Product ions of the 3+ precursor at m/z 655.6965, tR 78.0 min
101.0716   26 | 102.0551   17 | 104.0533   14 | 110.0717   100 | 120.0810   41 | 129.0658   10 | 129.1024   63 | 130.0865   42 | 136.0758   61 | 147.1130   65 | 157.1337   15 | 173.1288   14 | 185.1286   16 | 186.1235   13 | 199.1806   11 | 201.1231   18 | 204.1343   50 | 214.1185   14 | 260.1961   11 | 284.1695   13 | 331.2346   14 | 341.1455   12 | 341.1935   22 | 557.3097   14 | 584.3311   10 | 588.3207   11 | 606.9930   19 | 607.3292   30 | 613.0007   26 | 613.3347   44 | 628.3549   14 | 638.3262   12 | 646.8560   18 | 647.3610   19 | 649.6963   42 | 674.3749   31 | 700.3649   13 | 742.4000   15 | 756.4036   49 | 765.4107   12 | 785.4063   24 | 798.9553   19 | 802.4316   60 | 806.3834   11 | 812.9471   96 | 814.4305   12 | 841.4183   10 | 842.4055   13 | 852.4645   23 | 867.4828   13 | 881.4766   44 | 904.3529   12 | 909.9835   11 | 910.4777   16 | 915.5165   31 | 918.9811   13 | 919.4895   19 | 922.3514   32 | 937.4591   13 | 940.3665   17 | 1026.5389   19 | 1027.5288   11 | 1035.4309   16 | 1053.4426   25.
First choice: GAPERILDRCSSILLHGK
Probability: 90%
PTMs: none
Chemical formula: C84H145N27O25S
Theoretical neutral mass: 1964.0626 Da
Precursor mass error: +2.6 ppm
Matched intensity: 44%
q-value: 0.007
From protein: Sodium/potassium-transporting ATPase subunit alpha-1 (Atp1a1, Q8VDN2)
Matched peaks:
m/z 101.0716: a_2
m/z 102.0551: immonium E
m/z 110.0717: immonium H
m/z 129.0658: b_2
m/z 129.1024: y_1-H2O
m/z 130.0865: y_1-NH3
m/z 147.1130: y_1
m/z 186.1235: y_2-H2O
m/z 204.1343: y_2
m/z 341.1935: y_3
m/z 557.3097: y_10++
m/z 649.6963: precursor-H2O+++
m/z 756.4036: b_14++
m/z 812.9471: b_15++
m/z 852.4645: b_8
m/z 881.4766: b_16++
m/z 909.9835: b_17++
m/z 910.4777: b_17++ iso1

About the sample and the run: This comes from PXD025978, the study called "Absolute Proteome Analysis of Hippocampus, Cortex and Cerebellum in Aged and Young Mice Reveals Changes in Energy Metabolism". The sample material stems from Mus musculus. The sample: strain: C57BL/10J; extract: SDS lysate, MED FASP LysC and trypsin digest. Protein digestion was performed with trypsin. Fragmentation was carried out by HCD, with Q Exactive HF as the instrument.